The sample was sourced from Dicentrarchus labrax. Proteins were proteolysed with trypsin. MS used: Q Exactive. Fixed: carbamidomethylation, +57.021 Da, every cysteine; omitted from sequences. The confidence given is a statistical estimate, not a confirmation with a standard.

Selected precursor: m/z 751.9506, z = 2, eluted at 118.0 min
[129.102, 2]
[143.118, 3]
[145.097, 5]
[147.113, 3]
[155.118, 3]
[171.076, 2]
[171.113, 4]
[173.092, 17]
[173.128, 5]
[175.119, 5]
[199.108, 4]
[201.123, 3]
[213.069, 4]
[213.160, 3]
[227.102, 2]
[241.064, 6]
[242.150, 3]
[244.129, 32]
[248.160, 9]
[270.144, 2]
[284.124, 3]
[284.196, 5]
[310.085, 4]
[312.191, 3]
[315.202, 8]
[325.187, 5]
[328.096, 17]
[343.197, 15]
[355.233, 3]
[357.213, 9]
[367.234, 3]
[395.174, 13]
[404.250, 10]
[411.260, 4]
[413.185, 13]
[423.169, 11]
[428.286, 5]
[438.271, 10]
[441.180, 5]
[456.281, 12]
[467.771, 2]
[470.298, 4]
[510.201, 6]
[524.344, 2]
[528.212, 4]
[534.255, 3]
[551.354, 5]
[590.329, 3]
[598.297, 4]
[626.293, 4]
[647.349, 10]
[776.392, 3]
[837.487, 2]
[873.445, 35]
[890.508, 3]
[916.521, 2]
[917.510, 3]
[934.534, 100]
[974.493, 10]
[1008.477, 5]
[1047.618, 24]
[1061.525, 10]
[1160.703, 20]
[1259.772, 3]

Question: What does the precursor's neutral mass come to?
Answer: M = (m/z − 1.00728) × 2 = 1501.887 Da.

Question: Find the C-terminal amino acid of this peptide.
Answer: Arginine, R.

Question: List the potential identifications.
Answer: TAAVLLPTTAYILR
Match confidence: 0.99

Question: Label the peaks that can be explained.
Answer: 143.118 = internal AV-CO | 145.097 = a2 | 171.113 = internal AV | 173.092 = b2 | 175.119 = y1 | 199.108 = internal PT | 213.160 = internal VL | 242.150 = internal AAV | 244.129 = b3 | 284.196 = internal AVL | 312.191 = internal LPT | 315.202 = a4 | 325.187 = b4-H2O | 343.197 = b4 | 355.233 = internal AAVL | 428.286 = a5 | 438.271 = b5-H2O | 456.281 = b5 | 467.771 = y8^2+ | 534.255 = internal PTTAY | 551.354 = b6-H2O | 837.487 = y7 | 916.521 = y8-H2O | 917.510 = y8-NH3 | 934.534 = y8 | 1047.618 = y9 | 1160.703 = y10 | 1259.772 = y11

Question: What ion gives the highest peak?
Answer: The peak at m/z 934.534 belongs to y8, i.e. the last 8 residues (PTTAYILR), charge 1+.